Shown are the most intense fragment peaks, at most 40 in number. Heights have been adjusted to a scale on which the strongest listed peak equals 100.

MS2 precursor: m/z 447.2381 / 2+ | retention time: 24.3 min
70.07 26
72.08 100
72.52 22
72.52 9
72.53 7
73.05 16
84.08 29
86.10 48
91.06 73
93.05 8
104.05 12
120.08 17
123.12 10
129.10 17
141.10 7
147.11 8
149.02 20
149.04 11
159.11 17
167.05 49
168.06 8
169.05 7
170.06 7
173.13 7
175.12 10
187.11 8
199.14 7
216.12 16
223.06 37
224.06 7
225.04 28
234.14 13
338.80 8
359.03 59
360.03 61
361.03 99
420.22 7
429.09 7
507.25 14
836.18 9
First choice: VSTVSWSK
Confidence in the match: 99%
Modified residues: none
Intensity explained: 23%
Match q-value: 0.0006
Source protein: Cytochrome ubiquinol oxidase subunit I (NITMOv2_3643, A0A0K2GGF2)
Residues: 453-460
Order not shown by the fragments: V1-S2, T3-V4
Fragment annotation:
70.07 26 ?
72.08 100 immonium V
72.52 22 ?
72.52 9 ?
72.53 7 ?
73.05 16 ?
84.08 29 immonium K-17
86.10 48 ?
91.06 73 ?
93.05 8 ?
104.05 12 ?
120.08 17 ?
123.12 10 ?
129.10 17 y1-18
141.10 7 ?
147.11 8 y1
149.02 20 ?
149.04 11 ?
159.11 17 a2
167.05 49 ?
168.06 8 ?
169.05 7 ?
170.06 7 ?
173.13 7 ?
175.12 10 ?
187.11 8 b2
199.14 7 ?
216.12 16 ?
223.06 37 ?
224.06 7 ?
225.04 28 ?
234.14 13 y2
338.80 8 ?
359.03 59 ?
360.03 61 ?
361.03 99 ?
420.22 7 y3
429.09 7 ?
507.25 14 y4
836.18 9 ?

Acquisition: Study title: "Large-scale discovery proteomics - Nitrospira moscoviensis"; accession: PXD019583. The sample derives from Nitrospira moscoviensis. Sample conditions: run type: fraction series; strain: M-1; genome: NZ_CP011801.1; material: cells; medium: NOB mineral salts medium with nitrite; setting: membrane bioreactor, steady state; extract: soluble protein fraction, high pH reversed-phase fractionated; fraction: high pH fraction 5. For digestion, trypsin was used. Mass spectrometer used: Q Exactive.